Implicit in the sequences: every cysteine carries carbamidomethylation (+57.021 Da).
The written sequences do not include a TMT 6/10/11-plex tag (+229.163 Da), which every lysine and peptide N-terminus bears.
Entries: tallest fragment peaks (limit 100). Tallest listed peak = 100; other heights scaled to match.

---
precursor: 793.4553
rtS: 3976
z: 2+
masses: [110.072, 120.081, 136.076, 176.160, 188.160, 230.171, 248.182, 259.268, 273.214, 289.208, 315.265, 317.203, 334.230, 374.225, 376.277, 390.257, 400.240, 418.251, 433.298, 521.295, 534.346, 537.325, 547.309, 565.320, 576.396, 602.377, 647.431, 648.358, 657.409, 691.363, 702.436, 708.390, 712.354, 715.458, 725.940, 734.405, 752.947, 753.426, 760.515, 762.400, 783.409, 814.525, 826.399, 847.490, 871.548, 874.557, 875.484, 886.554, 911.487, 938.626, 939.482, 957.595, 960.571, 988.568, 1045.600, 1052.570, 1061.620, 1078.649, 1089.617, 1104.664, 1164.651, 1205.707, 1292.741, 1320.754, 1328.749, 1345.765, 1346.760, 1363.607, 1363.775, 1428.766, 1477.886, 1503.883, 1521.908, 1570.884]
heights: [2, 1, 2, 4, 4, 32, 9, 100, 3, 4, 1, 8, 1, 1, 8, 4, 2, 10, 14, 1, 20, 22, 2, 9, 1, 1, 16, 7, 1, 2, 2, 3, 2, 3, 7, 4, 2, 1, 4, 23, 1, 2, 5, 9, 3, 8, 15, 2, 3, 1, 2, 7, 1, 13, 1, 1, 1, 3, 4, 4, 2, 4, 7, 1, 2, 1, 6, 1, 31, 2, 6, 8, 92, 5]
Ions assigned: 120.081: imm(F) | 230.171: cleaved tag | 289.208: a_1 | 317.203: b_1 | 376.277: y_1 | 390.257: a_2 | 400.240: b_2-H2O | 418.251: b_2 | 433.298: y_2 | 534.346: y_3 | 537.325: a_3 | 547.309: b_3-H2O | 565.320: b_3 | 647.431: y_4 | 648.358: b_4-CH4SO | 712.354: b_4 | 760.515: y_5 | 762.400: b_5-CH4SO | 826.399: b_5 | 874.557: y_6 | 875.484: b_6-CH4SO | 911.487: a_6 | 939.482: b_6 | 957.595: y_7-CH4SO | 988.568: b_7-CH4SO | 1052.570: b_7 | 1089.617: b_8-CH4SO | 1104.664: y_8-CH4SO | 1205.707: y_9-CH4SO
Best hit: STFM(+15.99)NIITGK (near certain)
Elemental formula: C65[13C]8H122N14[15N]2O20S
Monoisotopic mass: 1584.8951 Da
Error: +0.6 ppm
Intensity explained: 43%
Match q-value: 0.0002
Species: Bacillus subtilis
Observed mass: 1584.896 Da
Order taken from the database: none

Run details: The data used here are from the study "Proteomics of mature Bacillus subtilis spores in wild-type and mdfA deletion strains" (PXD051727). The origin of the sample is Bacillus subtilis PY79. The sample: strain: PY79; material: mature spores; extract: high pH reversed-phase peptide fraction; fraction: 7. The sample was digested using trypsin. Data acquired on Orbitrap Fusion.